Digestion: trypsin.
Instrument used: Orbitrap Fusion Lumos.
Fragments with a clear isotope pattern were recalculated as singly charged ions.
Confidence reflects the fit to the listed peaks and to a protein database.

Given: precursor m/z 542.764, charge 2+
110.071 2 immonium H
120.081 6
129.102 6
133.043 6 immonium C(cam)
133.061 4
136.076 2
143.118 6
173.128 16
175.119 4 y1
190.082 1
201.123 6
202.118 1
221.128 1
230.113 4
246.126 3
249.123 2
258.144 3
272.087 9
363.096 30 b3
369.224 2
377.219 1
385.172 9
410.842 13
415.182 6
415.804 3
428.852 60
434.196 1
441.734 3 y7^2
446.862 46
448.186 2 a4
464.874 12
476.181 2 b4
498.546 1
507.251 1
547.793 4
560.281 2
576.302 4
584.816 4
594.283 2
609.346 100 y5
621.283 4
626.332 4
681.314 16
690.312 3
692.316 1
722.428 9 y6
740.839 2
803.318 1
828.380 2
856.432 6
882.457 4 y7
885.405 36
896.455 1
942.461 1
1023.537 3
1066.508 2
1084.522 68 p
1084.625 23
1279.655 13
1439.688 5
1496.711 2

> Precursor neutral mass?
1083.513 Da, calculated as (m/z − 1.00728) × 2.

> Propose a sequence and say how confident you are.
SDC(+57.02)IPLSHR
Confidence in the match: highly likely
Next best: n/a

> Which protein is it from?
Unconventional myosin-Ig (MYO1G, B0I1T2), residues 977 to 985.

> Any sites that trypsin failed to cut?
No.